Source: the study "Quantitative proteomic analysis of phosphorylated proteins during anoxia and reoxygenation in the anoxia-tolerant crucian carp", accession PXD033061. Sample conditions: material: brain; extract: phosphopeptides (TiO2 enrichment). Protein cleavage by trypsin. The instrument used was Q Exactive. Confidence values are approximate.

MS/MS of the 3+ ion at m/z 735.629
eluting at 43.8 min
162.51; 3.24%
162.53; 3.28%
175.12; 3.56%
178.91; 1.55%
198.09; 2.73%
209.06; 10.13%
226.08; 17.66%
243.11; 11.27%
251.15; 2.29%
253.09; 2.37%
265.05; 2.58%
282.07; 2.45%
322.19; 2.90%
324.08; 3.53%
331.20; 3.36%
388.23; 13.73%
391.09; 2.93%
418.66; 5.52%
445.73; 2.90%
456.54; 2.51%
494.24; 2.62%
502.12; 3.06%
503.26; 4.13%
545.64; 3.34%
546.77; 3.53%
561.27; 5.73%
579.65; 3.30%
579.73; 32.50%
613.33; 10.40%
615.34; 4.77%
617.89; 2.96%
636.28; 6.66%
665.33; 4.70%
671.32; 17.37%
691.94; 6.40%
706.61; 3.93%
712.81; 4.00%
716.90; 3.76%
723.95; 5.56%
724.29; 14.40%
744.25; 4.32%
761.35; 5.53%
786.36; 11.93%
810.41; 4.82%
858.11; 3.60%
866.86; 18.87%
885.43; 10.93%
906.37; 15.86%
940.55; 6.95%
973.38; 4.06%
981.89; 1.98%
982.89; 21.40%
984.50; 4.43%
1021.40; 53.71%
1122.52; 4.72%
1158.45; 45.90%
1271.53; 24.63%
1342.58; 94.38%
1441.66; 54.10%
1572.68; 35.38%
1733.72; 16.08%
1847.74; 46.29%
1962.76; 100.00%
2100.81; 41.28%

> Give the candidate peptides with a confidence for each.
NQDDC[+57.0215]MVALHDC[+57.0215]NEDVNR [confident]

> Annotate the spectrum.
y1 175.12 | y3 388.23 | y4 503.26 | y7 906.37 | y8 1021.40 | y9 1158.45 | y9^2 579.73 | y10 1271.53 | y10^2 636.28 | y11 1342.58 | y12 1441.66 | y13 1572.68 | y14^2 866.86 | y15 1847.74 | y16 1962.76 | y16^2 981.89 | b2 243.11 | y12-NH3^2 712.81 | y16-NH3^2 973.38 | b2-NH3 226.08 | int. LH 251.15 | int. HD 253.09 | int. DDC[+57.0215] 391.09

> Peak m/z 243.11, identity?
That peak, m/z 243.11, is b2: the first 2 residues (NQ), charge 1+.

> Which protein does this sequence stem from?
Ubiquitin-associated protein 2-like isoform X1 (LOC113063914, A0A6P6M2R6, Carassius auratus), residues 66 to 83 (shared; other genes: 2).

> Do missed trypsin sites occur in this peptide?
None present.

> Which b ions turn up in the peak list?
b2.